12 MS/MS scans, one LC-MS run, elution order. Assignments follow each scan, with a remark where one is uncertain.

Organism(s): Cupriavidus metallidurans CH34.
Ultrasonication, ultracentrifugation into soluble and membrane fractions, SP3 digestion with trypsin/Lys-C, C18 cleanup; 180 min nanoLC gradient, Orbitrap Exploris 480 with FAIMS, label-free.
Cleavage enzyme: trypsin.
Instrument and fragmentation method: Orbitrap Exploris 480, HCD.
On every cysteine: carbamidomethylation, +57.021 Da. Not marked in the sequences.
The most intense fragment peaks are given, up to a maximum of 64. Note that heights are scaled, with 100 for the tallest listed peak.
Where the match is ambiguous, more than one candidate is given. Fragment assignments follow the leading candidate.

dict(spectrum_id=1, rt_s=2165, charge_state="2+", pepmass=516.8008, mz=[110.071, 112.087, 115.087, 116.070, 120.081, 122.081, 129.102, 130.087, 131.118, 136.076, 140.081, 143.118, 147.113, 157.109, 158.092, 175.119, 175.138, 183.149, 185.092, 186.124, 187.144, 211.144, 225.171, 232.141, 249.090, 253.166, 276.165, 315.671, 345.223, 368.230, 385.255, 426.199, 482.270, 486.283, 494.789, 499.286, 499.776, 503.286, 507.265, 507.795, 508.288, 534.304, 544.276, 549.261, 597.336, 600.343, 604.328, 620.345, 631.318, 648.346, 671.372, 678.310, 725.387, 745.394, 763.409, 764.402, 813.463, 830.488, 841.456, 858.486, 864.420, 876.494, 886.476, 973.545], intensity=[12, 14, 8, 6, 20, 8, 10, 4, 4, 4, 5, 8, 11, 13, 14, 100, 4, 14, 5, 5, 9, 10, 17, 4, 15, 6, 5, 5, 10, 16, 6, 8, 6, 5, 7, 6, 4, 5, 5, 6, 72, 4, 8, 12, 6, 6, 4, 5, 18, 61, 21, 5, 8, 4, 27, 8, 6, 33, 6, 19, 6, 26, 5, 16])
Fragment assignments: imm(R-NH3) 112.087, imm(Y) 136.076, y1-H2O 157.109, y1-NH3 158.092, y1 175.119, internal-PL-CO 183.149, internal-PL 211.144, b2-NH3 253.166, b5-H2O++ 315.671, y3-NH3 368.230, y3 385.255, y4-NH3 482.270, precursor-H2O++ 507.795, precursor-NH3++ 508.288, b4 534.304, y5 600.343, b5-NH3 631.318, b5 648.346, b6 745.394, y6 763.409, a7 830.488, b7-NH3 841.456, b7 858.486, y7 876.494
Possible peptides:
#1 RLYTNPLR, probability 0.99
Intensity explained: 60%
Source protein: Histidine--tRNA ligase (hisS, Q1LLJ2)

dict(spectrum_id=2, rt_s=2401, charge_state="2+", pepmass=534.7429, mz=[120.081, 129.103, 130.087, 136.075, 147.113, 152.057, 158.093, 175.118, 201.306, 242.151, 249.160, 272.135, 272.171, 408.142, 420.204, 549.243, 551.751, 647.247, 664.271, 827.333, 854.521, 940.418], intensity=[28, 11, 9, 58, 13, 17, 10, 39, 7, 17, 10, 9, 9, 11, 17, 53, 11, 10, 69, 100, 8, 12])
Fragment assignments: imm(Y) 136.075, y1-NH3 158.093, y1 175.118, b3 242.151, y2-NH3 272.135, internal-YDE 408.142, y3 420.204, y4 549.243, y5-NH3 647.247, y5 664.271, y6 827.333, y7 940.418
Possible peptides:
#1 GAIYDEMNR, probability 0.99
Intensity explained: 77%
Source protein: Aminoglycoside phosphotransferase (Rmet_0972, Q1LPR8)

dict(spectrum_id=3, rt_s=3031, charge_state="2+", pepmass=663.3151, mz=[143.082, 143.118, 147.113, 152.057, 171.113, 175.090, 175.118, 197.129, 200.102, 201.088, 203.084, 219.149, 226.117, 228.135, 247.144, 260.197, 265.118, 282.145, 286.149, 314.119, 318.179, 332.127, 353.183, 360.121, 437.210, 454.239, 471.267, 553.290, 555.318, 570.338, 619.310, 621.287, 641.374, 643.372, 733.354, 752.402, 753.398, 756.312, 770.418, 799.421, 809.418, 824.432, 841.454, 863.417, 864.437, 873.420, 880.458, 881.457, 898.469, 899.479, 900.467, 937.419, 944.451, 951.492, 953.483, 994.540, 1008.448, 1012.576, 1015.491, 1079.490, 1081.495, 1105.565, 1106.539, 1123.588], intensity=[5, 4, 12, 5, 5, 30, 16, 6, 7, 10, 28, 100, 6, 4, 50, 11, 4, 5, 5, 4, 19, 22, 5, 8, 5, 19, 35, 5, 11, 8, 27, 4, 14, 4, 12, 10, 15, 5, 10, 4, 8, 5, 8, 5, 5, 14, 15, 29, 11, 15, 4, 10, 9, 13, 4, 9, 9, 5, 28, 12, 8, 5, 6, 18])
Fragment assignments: y1 147.113, internal-AAG 200.102, a2 219.149, b2 247.144, y2 260.197, b3 318.179, internal-PM[+15.9949]D 360.121, y5 619.310, y6 733.354, y8 937.419, y9-CH4SO 944.451, y9 1008.448, y10-CH4SO 1015.491, y10 1079.490
Possible peptides:
#1 FVAAGM[+15.9949]NPM[+15.9949]DLK, probability 0.99
Intensity explained: 39%
Source protein: Chaperonin GroEL (groEL, Q1LQS4)

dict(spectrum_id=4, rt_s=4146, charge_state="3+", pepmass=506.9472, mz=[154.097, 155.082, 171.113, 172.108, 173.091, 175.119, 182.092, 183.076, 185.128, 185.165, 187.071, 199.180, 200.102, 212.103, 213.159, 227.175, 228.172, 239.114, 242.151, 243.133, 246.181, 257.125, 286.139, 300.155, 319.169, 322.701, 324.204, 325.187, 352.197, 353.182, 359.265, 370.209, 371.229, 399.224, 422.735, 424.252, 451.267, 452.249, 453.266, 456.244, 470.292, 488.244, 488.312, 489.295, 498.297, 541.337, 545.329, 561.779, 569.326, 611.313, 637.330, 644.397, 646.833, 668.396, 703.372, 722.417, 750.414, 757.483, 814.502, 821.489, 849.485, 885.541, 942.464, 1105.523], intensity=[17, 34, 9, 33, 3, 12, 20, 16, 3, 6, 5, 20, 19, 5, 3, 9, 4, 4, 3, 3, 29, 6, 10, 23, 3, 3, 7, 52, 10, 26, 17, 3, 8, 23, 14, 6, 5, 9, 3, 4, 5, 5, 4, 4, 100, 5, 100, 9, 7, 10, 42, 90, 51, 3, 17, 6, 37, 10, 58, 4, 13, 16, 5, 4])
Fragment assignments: y1 175.119, a2 199.180, b2 227.175, y7++ 422.735, y4 488.244, y9++ 561.779, y10++ 611.313, y11++ 646.833, y12++ 703.372, y8-NH3 942.464, y9-NH3 1105.523
Possible peptides:
#1 ILAVYDSLRPSER, probability 0.90
Intensity explained: 14%
Source protein: Transcriptional regulator, RpiR family (yebK, Q1LPJ6)
Another precursor seems to contribute: QAGLVGELVK (2+, m/z 507.30): b2 200.102, y2 246.181, b3 257.125, y3 359.265, b4 370.209, y5 545.329, y6 644.397, y7 757.483, y8 814.502, y9 885.541

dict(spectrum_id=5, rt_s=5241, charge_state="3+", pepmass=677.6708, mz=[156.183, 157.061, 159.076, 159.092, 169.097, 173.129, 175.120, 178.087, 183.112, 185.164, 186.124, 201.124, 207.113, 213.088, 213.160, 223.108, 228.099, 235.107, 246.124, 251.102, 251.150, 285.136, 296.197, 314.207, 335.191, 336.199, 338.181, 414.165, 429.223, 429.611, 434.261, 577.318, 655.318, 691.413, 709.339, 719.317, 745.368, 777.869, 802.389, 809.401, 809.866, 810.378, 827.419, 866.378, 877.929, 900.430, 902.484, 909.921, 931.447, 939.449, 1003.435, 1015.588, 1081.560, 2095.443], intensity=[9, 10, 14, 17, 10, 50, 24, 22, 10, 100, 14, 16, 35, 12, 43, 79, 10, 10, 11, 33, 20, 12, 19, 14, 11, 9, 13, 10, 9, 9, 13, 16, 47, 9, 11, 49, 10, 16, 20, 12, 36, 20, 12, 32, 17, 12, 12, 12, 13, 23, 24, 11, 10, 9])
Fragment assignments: y1 175.120, a2 185.164, b2 213.160, b3-H2O 296.197, b3 314.207, y4-CH4SO 429.223, y6-CH4SO 655.318, y6 719.317, y15-CH4SO++ 777.869, y7-CH4SO 802.389, y15++ 809.866, y7 866.378, y17-CH4SO++ 877.929, y17++ 909.921, y8 1003.435
Possible peptides:
#1 VLTVSDSGGVLHFPEGM[+15.9949]NR, probability 0.90
Intensity explained: 42%
Source protein: Glutamate dehydrogenase (gdhA, Q1LD03)

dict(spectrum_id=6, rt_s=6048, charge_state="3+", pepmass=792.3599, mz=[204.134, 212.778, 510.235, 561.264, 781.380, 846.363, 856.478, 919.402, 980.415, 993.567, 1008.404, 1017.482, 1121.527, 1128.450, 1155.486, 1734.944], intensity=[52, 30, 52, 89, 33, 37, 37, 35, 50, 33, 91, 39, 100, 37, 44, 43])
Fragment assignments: y2 204.134, b5 510.235, y10++ 561.264, a9 980.415, b9 1008.404, y10 1121.527, b10 1155.486
Possible peptides:
#1 VDSHAYDGYFVPPNYDSMIGK, probability 0.90
Intensity explained: 59%
Source protein: Biotin carboxylase (accC, Q1LIT9)

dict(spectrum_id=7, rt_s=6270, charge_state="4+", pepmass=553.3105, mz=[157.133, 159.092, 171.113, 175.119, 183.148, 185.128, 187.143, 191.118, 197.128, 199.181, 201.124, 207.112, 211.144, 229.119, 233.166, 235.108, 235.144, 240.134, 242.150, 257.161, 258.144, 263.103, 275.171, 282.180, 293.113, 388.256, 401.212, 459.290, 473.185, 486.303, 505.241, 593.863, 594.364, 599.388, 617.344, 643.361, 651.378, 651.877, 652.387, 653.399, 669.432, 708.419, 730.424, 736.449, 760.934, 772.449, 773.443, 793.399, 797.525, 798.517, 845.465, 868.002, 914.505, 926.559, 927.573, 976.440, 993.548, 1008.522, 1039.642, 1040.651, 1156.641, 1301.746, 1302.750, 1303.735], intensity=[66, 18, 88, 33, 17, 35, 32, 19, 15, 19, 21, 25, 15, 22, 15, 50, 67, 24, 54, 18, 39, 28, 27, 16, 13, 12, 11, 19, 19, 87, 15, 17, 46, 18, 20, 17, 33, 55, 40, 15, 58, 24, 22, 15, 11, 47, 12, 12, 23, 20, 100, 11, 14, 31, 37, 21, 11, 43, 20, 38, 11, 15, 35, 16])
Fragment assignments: a2 157.133, y1 175.119, b2 185.128, y4-NH3++ 235.144, y4 486.303, y5 599.388, y6 736.449, y8 993.548
Possible peptides:
#1 IAYETIKDGLLEQHIPTIR, probability 0.90
Intensity explained: 18%
Source protein: Aminotransferase family protein (Rmet_2513, Q1LKD6)

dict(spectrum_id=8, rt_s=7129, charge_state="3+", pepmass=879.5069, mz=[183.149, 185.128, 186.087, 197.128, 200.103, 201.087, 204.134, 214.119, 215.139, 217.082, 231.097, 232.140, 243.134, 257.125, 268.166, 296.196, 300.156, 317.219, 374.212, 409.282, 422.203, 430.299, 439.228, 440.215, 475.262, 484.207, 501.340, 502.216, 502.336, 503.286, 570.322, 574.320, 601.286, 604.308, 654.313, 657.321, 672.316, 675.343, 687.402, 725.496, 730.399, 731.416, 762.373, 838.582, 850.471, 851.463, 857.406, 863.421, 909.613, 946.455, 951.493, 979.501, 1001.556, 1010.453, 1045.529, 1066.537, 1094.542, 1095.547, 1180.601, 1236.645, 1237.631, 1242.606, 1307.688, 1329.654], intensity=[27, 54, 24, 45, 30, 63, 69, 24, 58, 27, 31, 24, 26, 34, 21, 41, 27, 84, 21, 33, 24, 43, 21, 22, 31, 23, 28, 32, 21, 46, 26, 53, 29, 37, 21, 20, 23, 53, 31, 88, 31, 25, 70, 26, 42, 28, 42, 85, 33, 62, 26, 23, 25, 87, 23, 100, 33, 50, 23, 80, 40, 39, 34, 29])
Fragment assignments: b2 185.128, y2 204.134, b3-H2O 268.166, y3 317.219, y4 430.299, y7 725.496, y8 838.582, y9 909.613
Possible peptides:
#1 ALTEQGYTKPTPIQAQAIPVVLLGK, probability 0.90
Intensity explained: 17%
Source protein: DEAD-box ATP-dependent RNA helicase RhpA (rhlE, Q1LK67)
Another precursor seems to contribute: QGATVIGTATSESGAAGISEYLAGEGLK (3+, m/z 880.11): b2 186.087, b3 257.125, y5 503.286, b6 570.322, y6 574.320, y7 687.402, y8 850.471, y10 1066.537, y12 1236.645, y13 1307.688

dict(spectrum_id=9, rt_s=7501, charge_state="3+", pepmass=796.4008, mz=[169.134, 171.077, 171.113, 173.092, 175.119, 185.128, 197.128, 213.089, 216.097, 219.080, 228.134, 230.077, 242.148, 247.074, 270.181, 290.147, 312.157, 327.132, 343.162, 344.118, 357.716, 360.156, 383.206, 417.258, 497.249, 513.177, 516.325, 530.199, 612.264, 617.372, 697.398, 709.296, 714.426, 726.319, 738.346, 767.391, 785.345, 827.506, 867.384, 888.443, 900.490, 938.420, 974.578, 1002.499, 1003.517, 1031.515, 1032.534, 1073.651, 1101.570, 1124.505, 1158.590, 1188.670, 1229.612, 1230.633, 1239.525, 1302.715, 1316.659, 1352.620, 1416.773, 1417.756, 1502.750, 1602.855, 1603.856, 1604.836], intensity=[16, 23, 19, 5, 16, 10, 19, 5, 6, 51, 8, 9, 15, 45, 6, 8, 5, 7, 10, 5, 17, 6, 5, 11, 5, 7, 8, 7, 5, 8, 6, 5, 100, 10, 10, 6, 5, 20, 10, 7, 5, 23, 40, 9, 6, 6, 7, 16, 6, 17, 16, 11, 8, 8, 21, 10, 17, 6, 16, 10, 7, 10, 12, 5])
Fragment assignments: b3 270.181, b8-NH3 767.391, y7 1002.499, y8 1101.570, b12 1229.612, y11 1316.659, y12 1502.750
Possible peptides:
#1 GVLTAIDNTWSAGVYYRPFEK, probability 0.90
Intensity explained: 7%
Source protein: Cystathionine beta-lyase, PLP-dependent (metC, Q1LNM9)
Another precursor seems to contribute: GLALDWAEYIGDDR (2+, m/z 797.38): b2 171.113, y1 175.119, b3 242.148, y2 290.147, y7 867.384, y8 938.420, y9 1124.505, y10 1239.525

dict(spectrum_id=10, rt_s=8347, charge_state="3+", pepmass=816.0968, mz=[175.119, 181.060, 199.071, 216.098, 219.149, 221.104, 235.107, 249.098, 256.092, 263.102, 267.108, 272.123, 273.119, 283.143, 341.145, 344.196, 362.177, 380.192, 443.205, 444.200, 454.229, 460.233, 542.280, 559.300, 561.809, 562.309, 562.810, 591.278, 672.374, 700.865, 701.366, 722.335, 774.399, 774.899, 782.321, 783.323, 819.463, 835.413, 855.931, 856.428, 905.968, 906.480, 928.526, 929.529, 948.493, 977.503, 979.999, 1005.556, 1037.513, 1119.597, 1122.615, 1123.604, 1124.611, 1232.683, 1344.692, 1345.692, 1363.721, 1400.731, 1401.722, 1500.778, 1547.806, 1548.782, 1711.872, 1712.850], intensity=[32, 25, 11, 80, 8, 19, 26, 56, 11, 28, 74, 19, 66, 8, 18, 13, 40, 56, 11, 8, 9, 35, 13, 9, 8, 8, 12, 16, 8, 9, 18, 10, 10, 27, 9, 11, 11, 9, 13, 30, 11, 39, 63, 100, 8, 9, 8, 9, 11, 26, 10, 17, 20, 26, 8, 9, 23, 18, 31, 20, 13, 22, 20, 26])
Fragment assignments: y1 175.119, b2-H2O 249.098, b2 267.108, internal-PDQ 341.145, b3-H2O 362.177, b3 380.192, y4-NH3 443.205, internal-LPDQ 454.229, y4 460.233, b9++ 542.280, y5 559.300, y7 819.463, y8 906.480, y17++ 977.503, y9 1005.556, y10 1119.597, y11 1232.683, y12 1363.721, y13 1500.778
Possible peptides:
#1 EHILPDQIHMLNVSFLVPGMR, probability 0.99
Intensity explained: 36%
Source protein: Carbohydrate kinase, PfkB family (Rmet_3069, Q1LIT5)

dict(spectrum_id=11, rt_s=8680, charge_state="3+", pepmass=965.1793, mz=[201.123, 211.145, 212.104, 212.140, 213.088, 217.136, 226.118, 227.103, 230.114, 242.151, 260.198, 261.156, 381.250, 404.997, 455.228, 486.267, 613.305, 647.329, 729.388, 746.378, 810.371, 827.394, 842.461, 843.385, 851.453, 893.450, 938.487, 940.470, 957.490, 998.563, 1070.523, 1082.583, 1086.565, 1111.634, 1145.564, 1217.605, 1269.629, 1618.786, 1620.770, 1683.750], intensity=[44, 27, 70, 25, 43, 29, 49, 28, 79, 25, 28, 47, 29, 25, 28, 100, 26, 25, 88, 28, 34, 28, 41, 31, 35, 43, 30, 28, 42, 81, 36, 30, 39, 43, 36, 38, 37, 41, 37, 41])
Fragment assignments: b2 201.123, y4-NH3 486.267, b13++ 647.329, y6 729.388, y7 842.461, y9 998.563, y20-H2O++ 1086.565, y10 1111.634, b16-NH3 1618.786
Possible peptides:
#1 SIPHVVAFADGQAVDQFIGVLPESQLR, probability 0.60

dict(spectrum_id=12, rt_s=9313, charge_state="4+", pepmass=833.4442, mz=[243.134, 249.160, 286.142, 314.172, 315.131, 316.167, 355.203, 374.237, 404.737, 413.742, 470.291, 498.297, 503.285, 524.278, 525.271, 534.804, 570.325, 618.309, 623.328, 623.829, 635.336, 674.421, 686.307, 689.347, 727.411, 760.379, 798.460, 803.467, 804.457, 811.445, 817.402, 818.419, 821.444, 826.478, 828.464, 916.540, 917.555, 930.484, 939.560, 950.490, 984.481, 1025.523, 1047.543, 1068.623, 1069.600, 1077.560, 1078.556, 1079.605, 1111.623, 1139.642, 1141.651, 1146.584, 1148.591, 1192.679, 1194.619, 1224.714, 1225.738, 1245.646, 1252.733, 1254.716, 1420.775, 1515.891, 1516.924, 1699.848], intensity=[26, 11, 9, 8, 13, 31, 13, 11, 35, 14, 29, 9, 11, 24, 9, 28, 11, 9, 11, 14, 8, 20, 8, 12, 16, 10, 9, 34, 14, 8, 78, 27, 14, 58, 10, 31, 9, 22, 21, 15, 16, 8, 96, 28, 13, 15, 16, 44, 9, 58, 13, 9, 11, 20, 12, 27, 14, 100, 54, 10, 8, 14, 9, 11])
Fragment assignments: b5 498.297, y9++ 524.278, y14-NH3++ 760.379, b8 811.445, y7 821.444, y8 950.490, y9 1047.543, b13 1254.716
Possible peptides:
#1 VLEGVIAEGATTINLPDTVGYAVPEGYAELIR, probability 0.60
Another precursor seems to contribute: RLGAEVTVLEALPAFLGAADEGVAK (3+, m/z 833.13): y4 374.237, y6 618.309, y7 689.347, b7 727.411, y9 817.402, b8 826.478, y10 930.484, b9 939.560, y11 1077.560, b11 1139.642, y12 1148.591, y13 1245.646